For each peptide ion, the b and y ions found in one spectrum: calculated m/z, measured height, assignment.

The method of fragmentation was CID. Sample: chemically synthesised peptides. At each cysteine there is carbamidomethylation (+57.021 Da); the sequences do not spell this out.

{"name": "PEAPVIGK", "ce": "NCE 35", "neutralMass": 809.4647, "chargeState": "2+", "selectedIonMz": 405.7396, "data": {"147.113": [500, "y1"], "204.134": [1500, "y2"], "227.103": [4299, "b2"], "298.140": [2800, "b3"], "317.218": [1000, "y3"], "395.193": [200, "b4"], "416.287": [100, "y4"], "494.261": [900, "b5"], "513.340": [3501, "y5"], "584.377": [9999, "y6"], "607.345": [1200, "b6"], "664.366": [500, "b7"], "713.419": [2900, "y7"]}}

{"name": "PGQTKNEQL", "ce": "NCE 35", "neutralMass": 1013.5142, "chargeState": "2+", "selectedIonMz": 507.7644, "data": {"256.645": [298, "b5^2"], "260.160": [746, "y2"], "283.140": [2837, "b3"], "378.188": [1343, "b7^2"], "384.188": [2536, "b4"], "389.203": [597, "y3"], "430.727": [1642, "y7^2"], "442.217": [9999, "b8^2"], "459.238": [298, "y8^2"], "512.283": [298, "b5"], "626.326": [448, "b6"], "631.341": [1343, "y5"], "732.389": [2090, "y6"], "755.368": [2685, "b7"], "860.447": [895, "y7"], "883.427": [746, "b8"], "917.469": [1194, "y8"]}}

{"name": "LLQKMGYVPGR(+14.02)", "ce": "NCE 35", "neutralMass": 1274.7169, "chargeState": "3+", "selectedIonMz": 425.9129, "data": {"172.108": [1200, "y3^2"], "189.135": [500, "y1"], "221.642": [200, "y4^2"], "227.175": [2800, "b2"], "242.168": [300, "b4^2"], "246.156": [400, "y2"], "303.174": [200, "y5^2"], "331.685": [300, "y6^2"], "336.199": [200, "b6^2"], "343.209": [6498, "y3"], "355.234": [400, "b3"], "397.205": [1000, "y7^2"], "417.731": [4899, "b7^2"], "442.277": [400, "y4"], "461.252": [1000, "y8^2"], "467.265": [2700, "b8^2"], "483.329": [500, "b4"], "525.282": [9999, "y9^2"], "544.302": [300, "b10^2"], "581.824": [1300, "y10^2"], "662.362": [100, "y6"], "834.454": [1000, "b7"], "933.523": [500, "b8"]}}

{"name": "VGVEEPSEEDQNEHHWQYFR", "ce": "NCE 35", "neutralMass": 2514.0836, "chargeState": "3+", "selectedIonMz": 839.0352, "data": {"322.187": [100, "y2"], "385.208": [200, "b4"], "485.251": [200, "y3"], "514.251": [400, "b5"], "722.829": [200, "y10^2"], "780.342": [300, "y11^2"], "799.389": [200, "y5"], "827.378": [100, "b8"], "909.385": [200, "y13^2"], "936.448": [100, "y6"], "952.901": [400, "y14^2"], "1001.427": [9999, "y15^2"], "1065.949": [1999, "y16^2"], "1130.470": [2099, "y17^2"], "1180.004": [200, "y18^2"], "1208.515": [500, "y19^2"]}}

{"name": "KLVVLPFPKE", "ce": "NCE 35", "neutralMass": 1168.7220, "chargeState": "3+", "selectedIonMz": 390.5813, "data": {"277.207": [1400, "b5^2"], "309.168": [9999, "y5^2"], "325.734": [1300, "b6^2"], "365.710": [300, "y6^2"], "373.208": [1899, "y3"], "399.268": [200, "b7^2"], "440.323": [3798, "b4"], "520.277": [600, "y4"], "521.321": [200, "y9^2"], "553.407": [4699, "b5"], "617.329": [3999, "y5"], "650.460": [400, "b6"]}}

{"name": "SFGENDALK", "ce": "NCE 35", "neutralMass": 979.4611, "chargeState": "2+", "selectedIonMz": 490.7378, "data": {"235.108": [1999, "b2"], "292.129": [200, "b3"], "421.172": [200, "b4"], "447.222": [700, "y8^2"], "560.304": [600, "y5"], "689.346": [400, "y6"], "746.368": [9999, "y7"], "834.363": [200, "b8"]}}

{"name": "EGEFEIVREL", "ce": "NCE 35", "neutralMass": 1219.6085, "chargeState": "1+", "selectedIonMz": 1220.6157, "data": {"417.246": [200, "y3"], "463.182": [200, "b4"], "516.314": [600, "y4"], "592.225": [400, "b5"], "629.398": [2500, "y5"], "705.309": [500, "b6"], "758.441": [400, "y6"], "804.377": [300, "b7"], "905.509": [8500, "y7"], "960.479": [3300, "b8"], "1034.552": [1000, "y8"], "1089.521": [6498, "b9"], "1091.573": [9999, "y9"]}}

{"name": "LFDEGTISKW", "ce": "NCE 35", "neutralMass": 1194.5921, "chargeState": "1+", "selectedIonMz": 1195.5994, "data": {"376.187": [804, "b3"], "420.224": [804, "y3"], "505.229": [690, "b4"], "533.308": [2413, "y4"], "562.251": [804, "b5"], "634.356": [1379, "y5"], "663.298": [3447, "b6"], "691.377": [3447, "y6"], "776.383": [6664, "b7"], "820.420": [9999, "y7"], "863.415": [3103, "b8"], "935.447": [5058, "y8"], "991.509": [3794, "b9"], "1082.515": [1265, "y9"]}}

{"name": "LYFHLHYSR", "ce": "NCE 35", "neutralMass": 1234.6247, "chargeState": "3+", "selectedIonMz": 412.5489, "data": {"277.155": [600, "b2"], "338.182": [200, "y5^2"], "406.216": [500, "b6^2"], "425.214": [300, "y3"], "480.246": [9999, "y7^2"], "561.282": [1800, "b4"], "562.273": [2400, "y4"], "675.357": [300, "y5"]}}

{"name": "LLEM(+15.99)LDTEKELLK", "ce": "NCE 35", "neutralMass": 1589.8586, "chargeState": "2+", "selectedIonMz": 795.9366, "data": {"227.175": [241, "b2"], "260.197": [843, "y2"], "356.218": [843, "b3"], "373.281": [1445, "y3"], "488.271": [120, "y8^2"], "502.324": [1566, "y4"], "503.253": [1687, "b4"], "544.814": [964, "y9^2"], "609.800": [1445, "b10^2"], "616.337": [964, "b5"], "618.331": [4819, "y10^2"], "630.419": [4096, "y5"], "666.342": [1566, "b11^2"], "682.853": [9999, "y11^2"], "722.884": [602, "b12^2"], "731.364": [2409, "b6"], "739.395": [4096, "y12^2"], "759.461": [1927, "y6"], "832.412": [482, "b7"], "860.509": [5903, "y7"], "961.455": [1566, "b8"], "975.536": [7109, "y8"], "1088.620": [5180, "y9"], "1089.550": [3012, "b9"], "1218.592": [2771, "b10"], "1235.655": [1687, "y10"], "1331.676": [2771, "b11"], "1364.698": [2169, "y11"], "1444.760": [3613, "b12"]}}